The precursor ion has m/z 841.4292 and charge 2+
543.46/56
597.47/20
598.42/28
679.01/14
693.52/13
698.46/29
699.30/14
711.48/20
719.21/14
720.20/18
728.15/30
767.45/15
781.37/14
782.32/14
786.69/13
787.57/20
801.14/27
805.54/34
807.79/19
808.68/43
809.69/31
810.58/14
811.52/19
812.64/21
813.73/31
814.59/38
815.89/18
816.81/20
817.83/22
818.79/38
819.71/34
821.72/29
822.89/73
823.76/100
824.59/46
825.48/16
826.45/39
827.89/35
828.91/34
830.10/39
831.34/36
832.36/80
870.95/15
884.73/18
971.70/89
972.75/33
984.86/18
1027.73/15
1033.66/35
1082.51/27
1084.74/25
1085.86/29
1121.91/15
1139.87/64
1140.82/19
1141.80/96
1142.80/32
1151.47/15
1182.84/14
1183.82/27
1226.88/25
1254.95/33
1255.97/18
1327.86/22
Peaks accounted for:
| m/z | ion |
|---|---|
| 597.47 | y(5) |
| 698.46 | y(6) +T |
| 813.73 | y(7) +D |
| 884.73 | y(8) +A |
| 971.70 | y(9) +S |
| 1084.74 | y(10) +I |
| 1141.80 | y(11) +G |
| 1254.95 | y(12) +I |
| 598.42 | b(7) |
| 711.48 | b(8) +I |
| 984.86 | b(11) +SAD |
| 1085.86 | b(12) +T |
| 1182.84 | b(13) +P |
| 693.52 | b(8)-H2O |
| 832.36 | p-H2O++ |
| 699.30 | y(6) isotope |
| 972.75 | y(9) isotope |
| 1142.80 | y(11) isotope |
| 1255.97 | y(12) isotope |
Putative peptide: AGAEVIGISADTPESHK - 0.90
Elemental formula: C71H116N20O27
Theoretical neutral mass: 1680.8319 Da
Share of listed intensity explained: 33%
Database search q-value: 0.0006
Protein match: thioredoxin-dependent peroxiredoxin (SELMODRAFT_105456, D8RQ35)
Position in protein: 63-79
Organism: Selaginella moellendorffii
Observed mass: 1680.844 Da

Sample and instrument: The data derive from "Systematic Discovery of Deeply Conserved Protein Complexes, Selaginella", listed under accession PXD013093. The origin of the sample is Selaginella moellendorffii. Peptides were produced with trypsin as the protease. Which instrument? Orbitrap Fusion Lumos. Fragment m/z values are accurate only to about 0.5.